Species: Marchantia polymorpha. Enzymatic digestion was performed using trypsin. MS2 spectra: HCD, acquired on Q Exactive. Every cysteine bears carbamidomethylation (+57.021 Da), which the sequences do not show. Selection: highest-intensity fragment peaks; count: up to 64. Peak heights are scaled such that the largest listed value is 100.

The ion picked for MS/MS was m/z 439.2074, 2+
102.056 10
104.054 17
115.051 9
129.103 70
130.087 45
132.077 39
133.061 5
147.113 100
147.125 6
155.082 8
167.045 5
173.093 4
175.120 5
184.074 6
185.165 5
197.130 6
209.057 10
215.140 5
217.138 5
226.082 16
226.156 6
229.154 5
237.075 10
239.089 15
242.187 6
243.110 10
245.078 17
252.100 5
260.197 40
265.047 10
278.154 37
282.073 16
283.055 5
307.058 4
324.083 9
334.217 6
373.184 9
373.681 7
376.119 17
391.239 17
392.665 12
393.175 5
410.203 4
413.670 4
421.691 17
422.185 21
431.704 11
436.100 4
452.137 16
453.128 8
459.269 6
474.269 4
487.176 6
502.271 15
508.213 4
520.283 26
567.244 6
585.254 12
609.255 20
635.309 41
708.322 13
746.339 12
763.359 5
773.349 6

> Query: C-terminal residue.
Lysine, written K.

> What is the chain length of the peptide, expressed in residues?
Number of residues: 7.

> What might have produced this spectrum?
NQDEMLK
Assignment confidence: 0.99

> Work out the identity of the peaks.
{"y1": 147.11, "y1-H2O": 129.10, "y1-NH3": 130.09, "y5": 635.31, "y2": 260.20, "y4": 520.28, "y3": 391.24, "int. DEM": 376.12, "immonium M": 104.05, "b2-NH3": 226.08, "y4-H2O": 502.27, "y6-NH3": 746.34, "immonium E": 102.06, "b2": 243.11, "y6-H2O²⁺": 373.18, "y2-H2O": 242.19, "b4": 487.18, "y6": 763.36}

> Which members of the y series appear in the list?
y1, y2, y3, y4, y5 and y6.

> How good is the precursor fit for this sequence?
The theoretical value, m/z 439.2078, yields a relative error of -1.0 ppm.

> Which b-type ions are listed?
b2 and b4.